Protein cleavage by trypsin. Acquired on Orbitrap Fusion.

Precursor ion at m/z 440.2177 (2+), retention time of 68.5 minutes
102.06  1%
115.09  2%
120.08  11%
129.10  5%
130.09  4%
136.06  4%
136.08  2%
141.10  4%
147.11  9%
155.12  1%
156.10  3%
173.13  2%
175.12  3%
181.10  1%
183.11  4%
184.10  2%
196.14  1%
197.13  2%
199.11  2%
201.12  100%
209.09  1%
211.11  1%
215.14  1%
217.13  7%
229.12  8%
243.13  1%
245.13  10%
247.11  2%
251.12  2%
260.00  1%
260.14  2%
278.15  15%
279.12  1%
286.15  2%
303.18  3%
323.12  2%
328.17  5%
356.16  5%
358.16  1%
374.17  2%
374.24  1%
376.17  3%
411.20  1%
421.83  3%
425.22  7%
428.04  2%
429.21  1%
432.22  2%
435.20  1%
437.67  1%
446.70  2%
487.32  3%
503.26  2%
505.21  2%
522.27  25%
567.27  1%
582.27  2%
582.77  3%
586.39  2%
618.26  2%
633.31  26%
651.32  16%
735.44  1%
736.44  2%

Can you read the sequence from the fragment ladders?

Precursor m/z = 440.2177, charge = 2+, neutral mass = 878.421 Da.

y ions, from the C-terminus, starting at water plus a proton (19.018):
y1 147.11: +128.09 = K
y2 278.15: +131.04 = M
y3 425.22: +147.07 = F
y4 522.27: +97.05 = P
y5 651.32: +129.05 = E
From the end of the y ladder to the whole peptide (MH+): 228.11 = possibly D + L/I, or E + V, or M + P

b ladder (N-terminus first), start = proton (1.007):
b2 229.12: +228.11 = possibly D + L/I, or E + V, or M + P
b3 358.16: +129.04 = E

So far the sequence reads (228.11 Da)EPFMK, with masses in place of the unread parts.

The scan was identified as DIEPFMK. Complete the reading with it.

The gap of 228.11 is DI, calculated 228.111.
Its calculated mass is 878.421 Da, and the precursor gives 878.421.

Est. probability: 0.99
Interpreted peaks:
imm. E: 102.06
imm. F: 120.08
y1-H2O: 129.10
y1-NH3: 130.09
y1: 147.11
a2: 201.12
b2-H2O: 211.11
int(IE-CO): 215.14
int(PF-CO): 217.13
b2: 229.12
int(IE): 243.13
int(PF): 245.13
int(FM-CO): 251.12
y2-H2O: 260.14
y2: 278.15
int(FM): 279.12
int(EPF-H2O): 356.16
b3: 358.16
int(EPF): 374.17
int(PFM): 376.17
y3: 425.22
int(EPFM): 505.21
y4: 522.27
y5-H2O: 633.31
y5: 651.32